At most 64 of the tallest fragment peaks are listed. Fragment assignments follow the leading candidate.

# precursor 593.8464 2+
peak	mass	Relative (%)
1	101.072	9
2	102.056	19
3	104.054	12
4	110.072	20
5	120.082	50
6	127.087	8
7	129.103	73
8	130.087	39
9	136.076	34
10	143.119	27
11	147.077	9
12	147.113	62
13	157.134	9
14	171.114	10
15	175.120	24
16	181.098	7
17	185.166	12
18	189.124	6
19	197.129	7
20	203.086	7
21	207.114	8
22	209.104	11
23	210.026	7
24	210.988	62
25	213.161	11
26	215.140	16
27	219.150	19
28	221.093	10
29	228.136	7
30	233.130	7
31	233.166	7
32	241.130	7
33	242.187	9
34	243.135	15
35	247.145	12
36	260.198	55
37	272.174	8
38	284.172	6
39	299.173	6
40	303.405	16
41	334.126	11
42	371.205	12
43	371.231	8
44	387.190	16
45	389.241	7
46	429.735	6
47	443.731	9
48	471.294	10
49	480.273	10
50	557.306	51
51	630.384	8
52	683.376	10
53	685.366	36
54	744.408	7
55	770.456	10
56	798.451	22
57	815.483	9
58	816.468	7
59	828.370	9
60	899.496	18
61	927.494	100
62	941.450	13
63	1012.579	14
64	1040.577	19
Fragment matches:
mz,ion
147.113,y1
260.198,y2
389.241,y3
630.384,y5
557.306,b5
685.366,b6
798.451,b7
927.494,b8
1040.577,b9
129.103,y1-H2O
130.087,y1-NH3
242.187,y2-H2O
371.231,y3-H2O
241.130,b2-NH3
770.456,a7
899.496,a8
1012.579,a9
101.072,imm(Q)
102.056,imm(E)
Top hit: TRLADQLELK (secure, 99%)
Modifications: none
Backbone bonds with an ion: 5 of 9
Source protein: Delta-1-pyrroline-5-carboxylate synthase (P5CS, Q9VNW6)
Location: 444-453
Species: Drosophila melanogaster
Neutral mass: 1185.678 Da

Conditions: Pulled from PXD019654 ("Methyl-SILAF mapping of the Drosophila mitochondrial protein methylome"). The sample analysed here came from Drosophila melanogaster. Proteins were digested with trypsin. Spectra were acquired by HCD fragmentation.